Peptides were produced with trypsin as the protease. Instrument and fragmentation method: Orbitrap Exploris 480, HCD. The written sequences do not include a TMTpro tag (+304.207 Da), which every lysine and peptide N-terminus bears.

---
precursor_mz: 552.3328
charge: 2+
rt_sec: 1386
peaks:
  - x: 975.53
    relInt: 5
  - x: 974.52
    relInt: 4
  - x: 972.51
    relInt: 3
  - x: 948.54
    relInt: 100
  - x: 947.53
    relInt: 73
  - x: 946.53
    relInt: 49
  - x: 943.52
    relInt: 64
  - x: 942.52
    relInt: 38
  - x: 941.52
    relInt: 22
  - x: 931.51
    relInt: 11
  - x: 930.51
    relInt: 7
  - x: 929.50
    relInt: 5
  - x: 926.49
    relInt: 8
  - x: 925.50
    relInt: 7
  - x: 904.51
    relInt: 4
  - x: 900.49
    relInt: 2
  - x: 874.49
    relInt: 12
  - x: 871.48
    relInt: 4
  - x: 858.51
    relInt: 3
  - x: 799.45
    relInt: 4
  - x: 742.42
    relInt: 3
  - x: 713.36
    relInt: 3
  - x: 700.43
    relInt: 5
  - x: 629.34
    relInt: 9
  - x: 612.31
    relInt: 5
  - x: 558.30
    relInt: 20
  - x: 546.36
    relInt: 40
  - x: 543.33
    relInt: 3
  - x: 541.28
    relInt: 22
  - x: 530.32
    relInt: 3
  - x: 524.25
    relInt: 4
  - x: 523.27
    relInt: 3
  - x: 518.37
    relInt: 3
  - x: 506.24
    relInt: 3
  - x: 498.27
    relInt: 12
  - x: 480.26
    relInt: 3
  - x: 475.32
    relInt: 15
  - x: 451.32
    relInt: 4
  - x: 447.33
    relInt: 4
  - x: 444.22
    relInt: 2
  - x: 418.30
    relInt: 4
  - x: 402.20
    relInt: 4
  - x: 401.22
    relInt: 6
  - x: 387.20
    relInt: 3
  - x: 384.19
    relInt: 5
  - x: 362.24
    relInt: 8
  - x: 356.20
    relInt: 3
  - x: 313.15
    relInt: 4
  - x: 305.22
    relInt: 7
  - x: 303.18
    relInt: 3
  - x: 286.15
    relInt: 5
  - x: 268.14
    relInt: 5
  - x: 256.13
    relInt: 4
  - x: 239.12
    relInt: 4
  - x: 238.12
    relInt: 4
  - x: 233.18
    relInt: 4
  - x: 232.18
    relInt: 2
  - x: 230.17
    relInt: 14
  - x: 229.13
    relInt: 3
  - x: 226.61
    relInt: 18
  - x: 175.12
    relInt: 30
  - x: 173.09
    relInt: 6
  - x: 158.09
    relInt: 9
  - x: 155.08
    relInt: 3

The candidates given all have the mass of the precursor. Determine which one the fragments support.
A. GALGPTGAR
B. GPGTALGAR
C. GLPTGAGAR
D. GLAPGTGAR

Answer: D
Counting the matched b and y ions gives 8 for A, 5 for B, 7 for C and 10 for D.

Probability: 0.99
Peaks accounted for: 175.12: y1, 303.18: y3, 558.30: y6, 629.34: y7, 742.42: y8, 362.24: b1, 475.32: b2, 546.36: b3, 700.43: b5, 858.51: b7, 158.09: y1-NH3, 229.13: y2-NH3, 286.15: y3-NH3, 387.20: y4-NH3, 444.22: y5-NH3, 541.28: y6-NH3, 612.31: y7-NH3, 447.33: a2, 518.37: a3, 543.33: prec-H2O++, 238.12: internal PGT-H2O, 256.13: internal PGT, 313.15: internal PGTG, 384.19: internal PGTGA, 305.22: whole tag